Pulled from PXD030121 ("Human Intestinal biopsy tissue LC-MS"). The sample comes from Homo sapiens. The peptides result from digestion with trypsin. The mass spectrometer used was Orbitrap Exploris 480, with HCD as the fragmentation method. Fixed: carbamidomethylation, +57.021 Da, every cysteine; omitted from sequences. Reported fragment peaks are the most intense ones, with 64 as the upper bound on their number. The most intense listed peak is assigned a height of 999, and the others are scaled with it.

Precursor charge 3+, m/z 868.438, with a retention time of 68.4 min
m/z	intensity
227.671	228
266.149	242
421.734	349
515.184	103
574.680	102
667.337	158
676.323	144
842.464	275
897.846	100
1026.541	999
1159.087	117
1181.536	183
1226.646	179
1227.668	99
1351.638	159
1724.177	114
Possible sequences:
1. SNSPPALGPEACPVSLPSPPEASTLK [toss-up]
Neutral mass: 2602.292 Da
Fragment annotation:
227.671	228	none
266.149	242	internal PPA
421.734	349	y8++
515.184	103	none
574.680	102	none
667.337	158	b7
676.323	144	none
842.464	275	y8
897.846	100	none
1026.541	999	y10
1159.087	117	none
1181.536	183	b12
1226.646	179	y12
1227.668	99	none
1351.638	159	none
1724.177	114	none